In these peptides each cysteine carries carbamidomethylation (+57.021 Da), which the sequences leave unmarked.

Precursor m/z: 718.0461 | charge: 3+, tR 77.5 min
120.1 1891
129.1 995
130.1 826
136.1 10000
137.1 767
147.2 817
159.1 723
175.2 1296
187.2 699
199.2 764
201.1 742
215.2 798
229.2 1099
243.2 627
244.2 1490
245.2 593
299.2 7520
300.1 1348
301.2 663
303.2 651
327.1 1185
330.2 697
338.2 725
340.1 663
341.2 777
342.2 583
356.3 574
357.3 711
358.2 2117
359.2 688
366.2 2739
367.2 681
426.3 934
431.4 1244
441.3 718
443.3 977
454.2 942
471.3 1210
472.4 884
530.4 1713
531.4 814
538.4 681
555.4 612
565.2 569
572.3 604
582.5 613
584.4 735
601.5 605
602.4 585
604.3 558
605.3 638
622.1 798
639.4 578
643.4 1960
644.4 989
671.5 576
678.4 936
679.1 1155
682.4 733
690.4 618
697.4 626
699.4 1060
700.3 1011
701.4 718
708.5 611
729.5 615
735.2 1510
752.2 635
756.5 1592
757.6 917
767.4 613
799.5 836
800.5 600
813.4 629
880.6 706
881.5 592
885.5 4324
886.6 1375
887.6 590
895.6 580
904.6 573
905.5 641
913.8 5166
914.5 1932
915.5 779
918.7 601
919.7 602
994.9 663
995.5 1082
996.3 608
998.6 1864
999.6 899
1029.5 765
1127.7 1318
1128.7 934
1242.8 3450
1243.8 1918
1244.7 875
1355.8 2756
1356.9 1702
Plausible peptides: {"YYGGNEIIDEIELLVQKR": 0.99}
Modified residues: none
Molecular formula: C97H154N24O31
Share of listed intensity explained: 54%
Backbone bonds with an ion: 15 of 17
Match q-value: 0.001
Taxon: Exaiptasia diaphana
Observed mass: 2151.116 Da
Order taken from the database: none
Explained peaks:
- immonium Y, 136.1
- y1, 175.2
- a2, 299.2
- y2, 303.2
- b2, 327.1
- b3-H2O, 366.2
- b3-H2O 13C, 367.2
- y3, 431.4
- b4, 441.3
- y7 2+, 443.3
- y4, 530.4
- y4 13C, 531.4
- y10 2+, 622.1
- y5, 643.4
- y5 13C, 644.4
- y11 2+, 678.4
- y12 2+, 735.2
- y6, 756.5
- y6 13C, 757.6
- y13 2+, 799.5
- y7, 885.5
- y7 13C, 886.6
- y16 2+, 913.8
- y8, 998.6
- y8 13C, 999.6
- y9, 1127.7
- y9 13C, 1128.7
- y10, 1242.8
- y10 13C, 1243.8
- y11, 1355.8
- y11 13C, 1356.9

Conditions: Sample origin: Exaiptasia diaphana. The sample: material: host tissue fraction (symbionts removed). Digested with trypsin. Data were collected with HCD fragmentation on Orbitrap Fusion Lumos. Low-resolution MS/MS; allow 0.5 m/z on fragment masses.